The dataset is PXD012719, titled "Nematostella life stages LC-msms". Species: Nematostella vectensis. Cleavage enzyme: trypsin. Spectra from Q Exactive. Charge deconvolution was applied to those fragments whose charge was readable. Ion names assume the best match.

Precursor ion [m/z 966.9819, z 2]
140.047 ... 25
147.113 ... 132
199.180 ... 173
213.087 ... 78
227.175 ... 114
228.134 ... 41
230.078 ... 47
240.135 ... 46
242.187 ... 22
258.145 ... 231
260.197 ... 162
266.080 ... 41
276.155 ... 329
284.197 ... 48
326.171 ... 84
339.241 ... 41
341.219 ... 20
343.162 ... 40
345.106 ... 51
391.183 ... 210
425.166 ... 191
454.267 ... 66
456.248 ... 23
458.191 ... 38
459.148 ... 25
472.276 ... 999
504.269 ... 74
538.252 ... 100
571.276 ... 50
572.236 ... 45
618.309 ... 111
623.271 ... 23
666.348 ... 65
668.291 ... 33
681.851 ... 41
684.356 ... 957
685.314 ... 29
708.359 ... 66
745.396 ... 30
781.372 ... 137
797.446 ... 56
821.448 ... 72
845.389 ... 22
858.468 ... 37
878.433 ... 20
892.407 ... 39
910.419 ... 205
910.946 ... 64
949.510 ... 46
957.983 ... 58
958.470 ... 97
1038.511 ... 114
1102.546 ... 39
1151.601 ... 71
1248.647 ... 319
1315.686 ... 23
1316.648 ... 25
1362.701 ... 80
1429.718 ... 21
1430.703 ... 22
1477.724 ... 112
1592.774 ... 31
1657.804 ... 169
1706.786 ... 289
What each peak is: 147.113 y1, 276.155 y2, 391.183 y3, 504.269 y4, 618.309 y5, 781.372 y6, 910.419 y7, 1038.511 y8, 1151.601 y9, 1248.647 y10, 1362.701 y11, 681.851 y11(2+), 1477.724 y12, 1706.786 y14, 227.175 b2, 341.219 b3, 456.248 b4, 571.276 b5, 685.314 b6, 1429.718 b12, 1657.804 b14, 258.145 y2-H2O, 892.407 y7-H2O, 845.389 y14-NH3(2+), 668.291 b6-NH3, 878.433 b8-NH3, 199.180 a2, 957.983 precursor-H2O(2+), 958.470 precursor-NH3(2+), 228.134 int. LN, 230.078 int. ND, 242.187 int. LK, 339.241 int. PLK, 343.162 int. LND, 345.106 int. NDD, 458.191 int. LNDD, 459.148 int. NDDN
Candidates:
  ILNDDNPLKEYNIDEK (99%)
Modifications: none; Formula: C84H133N21O31; Calculated mass: 1931.9476 Da; Precursor error: +0.8 ppm; Explained intensity: 51%; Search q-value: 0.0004; Source protein: UV excision repair protein RAD23 (NEMVEDRAFT_v1g246958, A7SRL4); Organism: Nematostella vectensis; Precursor neutral mass: 1931.949 Da